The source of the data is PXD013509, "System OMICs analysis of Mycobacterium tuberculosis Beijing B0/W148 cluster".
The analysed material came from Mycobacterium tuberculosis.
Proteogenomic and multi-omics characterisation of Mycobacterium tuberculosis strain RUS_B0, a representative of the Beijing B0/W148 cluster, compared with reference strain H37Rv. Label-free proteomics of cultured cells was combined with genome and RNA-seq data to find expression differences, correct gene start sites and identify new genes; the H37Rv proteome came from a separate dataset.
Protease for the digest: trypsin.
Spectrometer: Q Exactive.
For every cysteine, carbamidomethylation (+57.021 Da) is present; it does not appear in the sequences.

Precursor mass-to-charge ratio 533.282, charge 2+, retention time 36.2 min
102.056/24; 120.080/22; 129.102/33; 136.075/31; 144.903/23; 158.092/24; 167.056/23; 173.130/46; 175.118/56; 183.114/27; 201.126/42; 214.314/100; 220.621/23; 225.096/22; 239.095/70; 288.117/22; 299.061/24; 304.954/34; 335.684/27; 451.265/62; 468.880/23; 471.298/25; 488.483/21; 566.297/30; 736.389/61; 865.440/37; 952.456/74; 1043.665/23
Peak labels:
  952.456 y8+
  451.265 y3+
  736.389 y6+
  175.118 y1+
  173.130 a2+
  201.126 b2+
  865.440 y7+
  136.075 Imm-Y
  566.297 y4+
  183.114 b2-H2O+
  158.092 y1-NH3+
  102.056 Imm-E
  288.117 int SEA
Peptide: ISEAVDYLR
ID confidence: 99%
Elemental formula: C47H76N12O16; Calculated monoisotopic mass: 1064.5502 Da; Matched intensity: 52%; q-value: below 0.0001; Protein match: Protein Rv0786c (Rv0786c, P71839); Protein positions: 158-166; Measured neutral mass: 1064.549 Da